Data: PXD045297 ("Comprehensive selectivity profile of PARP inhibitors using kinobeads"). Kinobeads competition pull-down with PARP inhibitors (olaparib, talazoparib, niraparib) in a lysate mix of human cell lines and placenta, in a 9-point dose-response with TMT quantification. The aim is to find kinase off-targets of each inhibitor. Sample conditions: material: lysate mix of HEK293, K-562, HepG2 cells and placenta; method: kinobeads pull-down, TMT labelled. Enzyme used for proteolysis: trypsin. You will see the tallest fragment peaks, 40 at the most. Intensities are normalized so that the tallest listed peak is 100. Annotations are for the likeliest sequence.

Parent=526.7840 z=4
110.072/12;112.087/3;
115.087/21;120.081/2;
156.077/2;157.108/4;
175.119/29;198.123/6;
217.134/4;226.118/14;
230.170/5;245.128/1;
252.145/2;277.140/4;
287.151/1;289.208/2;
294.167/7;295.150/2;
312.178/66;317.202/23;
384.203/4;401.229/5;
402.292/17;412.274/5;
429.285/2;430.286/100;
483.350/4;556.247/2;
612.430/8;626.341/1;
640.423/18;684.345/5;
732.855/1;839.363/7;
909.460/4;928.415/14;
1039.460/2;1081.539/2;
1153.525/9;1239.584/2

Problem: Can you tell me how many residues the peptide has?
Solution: A total of 16 residues.

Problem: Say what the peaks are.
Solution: 110.072 Imm-H, 112.087 Imm-R-NH3, 120.081 Imm-F, 157.108 y_1-H2O, 175.119 y_1, 198.123 PQ-CO internal, 217.134 PF-CO internal, 226.118 PQ internal, 230.170 tag ion, 245.128 PF internal, 289.208 a_1, 294.167 y_2-H2O, 295.150 y_2-NH3, 312.178 y_2, 317.202 b_1, 401.229 PFR internal, 402.292 a_2, 412.274 b_2-H2O, 430.286 b_2, 556.247 y_4, 612.430 a_4, 626.341 PQPFR internal, 640.423 b_4, 684.345 PFRPAD internal, 732.855 y_12 2+, 839.363 y_7, 1239.584 y_10

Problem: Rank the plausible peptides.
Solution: [TMT6plex]-SIPIPQPFRPADEDHR, probability 0.99

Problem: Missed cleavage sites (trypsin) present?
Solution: It has none.

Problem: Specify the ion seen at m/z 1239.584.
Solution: Ion y_10 is the peak at m/z 1239.584: the last 10 residues (PFRPADEDHR), charge 1+.

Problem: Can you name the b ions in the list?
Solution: b1, b2 and b4.